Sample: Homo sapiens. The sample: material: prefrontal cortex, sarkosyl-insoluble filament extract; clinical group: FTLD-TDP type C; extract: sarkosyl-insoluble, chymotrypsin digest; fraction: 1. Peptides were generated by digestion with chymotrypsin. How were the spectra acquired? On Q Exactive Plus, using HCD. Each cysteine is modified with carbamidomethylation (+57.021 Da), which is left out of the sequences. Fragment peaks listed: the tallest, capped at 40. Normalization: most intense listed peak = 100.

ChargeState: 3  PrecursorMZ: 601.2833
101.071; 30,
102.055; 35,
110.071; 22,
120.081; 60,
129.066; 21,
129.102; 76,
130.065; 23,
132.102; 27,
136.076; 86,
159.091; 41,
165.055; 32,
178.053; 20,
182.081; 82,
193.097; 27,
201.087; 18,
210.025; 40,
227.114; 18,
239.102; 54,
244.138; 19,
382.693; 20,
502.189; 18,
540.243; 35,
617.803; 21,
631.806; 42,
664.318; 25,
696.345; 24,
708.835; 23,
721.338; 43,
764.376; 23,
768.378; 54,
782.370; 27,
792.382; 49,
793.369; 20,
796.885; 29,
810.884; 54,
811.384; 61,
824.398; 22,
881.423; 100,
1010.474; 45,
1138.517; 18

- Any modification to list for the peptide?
  Negative.

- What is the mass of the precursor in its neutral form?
  In daltons, 1800.828, from (m/z − 1.00728) × 3.

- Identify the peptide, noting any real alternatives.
  SRFSWGAEGQRPGFGY
Confidence in the match: 99%

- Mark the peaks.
  101.071 → Imm-Q
102.055 → Imm-E
120.081 → Imm-F
129.066 → internal GA
136.076 → Imm-Y
159.091 → Imm-W
182.081 → y1
201.087 → internal AE
227.114 → b2-NH3
239.102 → y2
244.138 → b2
540.243 → y5
631.806 → b11^2+
664.318 → b5
696.345 → y6
708.835 → b13^2+
721.338 → b6
764.376 → a7
782.370 → b14^2+
792.382 → b7
810.884 → b15^2+
811.384 → b15^2+ iso1
824.398 → y7
881.423 → y8
1010.474 → y9
1138.517 → y11

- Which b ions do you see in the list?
  b2, b5, b6, b7, b11, b13, b14 and b15.

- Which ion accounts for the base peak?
  mz=881.423; ion=y8; description=the last 8 residues (GQRPGFGY), charge 1+